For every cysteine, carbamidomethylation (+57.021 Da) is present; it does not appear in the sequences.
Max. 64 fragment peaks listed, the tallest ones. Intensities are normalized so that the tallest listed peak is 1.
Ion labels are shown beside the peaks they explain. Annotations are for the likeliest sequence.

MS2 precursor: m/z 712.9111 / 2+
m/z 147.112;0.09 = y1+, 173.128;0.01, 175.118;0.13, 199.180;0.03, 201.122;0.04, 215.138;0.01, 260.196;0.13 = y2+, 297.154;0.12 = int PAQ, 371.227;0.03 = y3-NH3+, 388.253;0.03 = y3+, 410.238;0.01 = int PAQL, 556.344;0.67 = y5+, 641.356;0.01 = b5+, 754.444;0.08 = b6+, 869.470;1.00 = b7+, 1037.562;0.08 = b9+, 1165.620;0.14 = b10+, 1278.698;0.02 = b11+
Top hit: REELLIDPAQLK
Assignment confidence: 99%
Formula: C63H109N17O20
Error: +2.9 ppm
Cleavages seen: 6 of 11
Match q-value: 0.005
Observed mass: 1423.808 Da

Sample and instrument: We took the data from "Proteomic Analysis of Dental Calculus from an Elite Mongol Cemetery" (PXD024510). Dental calculus demineralised and proteins extracted by SP3 modified for calculus, trypsin digestion; nanoLC on C18 HSS T3 column, Q Exactive or Q Exactive HF, data-dependent top-12 HCD. Conditions of this sample: organism: Homo sapiens; material: dental calculus (archaeological); extract: SP3 protein extraction, trypsin digest. Enzyme used for proteolysis: trypsin.